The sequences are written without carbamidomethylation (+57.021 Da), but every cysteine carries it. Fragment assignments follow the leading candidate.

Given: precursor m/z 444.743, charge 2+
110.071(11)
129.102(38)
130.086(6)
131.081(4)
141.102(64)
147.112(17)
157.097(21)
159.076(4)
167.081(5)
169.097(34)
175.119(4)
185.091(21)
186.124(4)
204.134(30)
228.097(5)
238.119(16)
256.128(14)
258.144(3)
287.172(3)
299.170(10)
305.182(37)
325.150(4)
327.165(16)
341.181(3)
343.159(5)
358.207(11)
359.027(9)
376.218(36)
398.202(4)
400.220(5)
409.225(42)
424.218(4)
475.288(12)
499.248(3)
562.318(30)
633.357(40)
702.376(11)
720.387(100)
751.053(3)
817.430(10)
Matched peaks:
* 147.112 = y1 +K
* 204.134 = y2 +G
* 305.182 = y3 +T
* 376.218 = y4 +A
* 475.288 = y5 +V
* 562.318 = y6 +S
* 633.357 = y7 +A
* 720.387 = y8 +S
* 817.430 = y9 +P
* 409.225 = y9++
* 169.097 = b2 +AP
* 256.128 = b3 +S
* 327.165 = b4 +A
* 129.102 = y1-H2O
* 130.086 = y1-NH3
* 186.124 = y2-H2O
* 287.172 = y3-H2O
* 358.207 = y4-H2O
* 702.376 = y8-H2O
* 400.220 = y9-H2O++
* 238.119 = b3-H2O
* 141.102 = a2
* 299.170 = a4
* 131.081 = int SA-CO
* 157.097 = int PS-CO
* 159.076 = int SA
* 167.081 = int PS-H2O
* 185.091 = int PS
* 258.144 = int ASV
* 343.159 = int PSAS
Ranking:
- APSASVATGK [very high]
Modified residues: none | Chemical formula: C37H65N11O14 | Monoisotopic mass: 887.4712 Da | Share of listed intensity explained: 93% | Precursor neutral mass: 887.471 Da

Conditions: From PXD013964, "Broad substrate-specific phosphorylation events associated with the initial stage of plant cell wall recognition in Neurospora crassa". Species sampled: Neurospora crassa. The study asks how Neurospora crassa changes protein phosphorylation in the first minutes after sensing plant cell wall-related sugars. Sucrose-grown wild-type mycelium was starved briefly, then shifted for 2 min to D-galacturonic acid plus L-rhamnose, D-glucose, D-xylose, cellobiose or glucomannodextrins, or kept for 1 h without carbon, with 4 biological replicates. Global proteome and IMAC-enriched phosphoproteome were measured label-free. Conditions of this sample: strain: FGSC 2489; genotype: wild type; medium: Vogel's salts, pre-grown on 2% sucrose; treatment: glucomannodextrins; dose: 2 mM; time: 2 minute. Protease used: trypsin. The mass spectrometer was Q Exactive.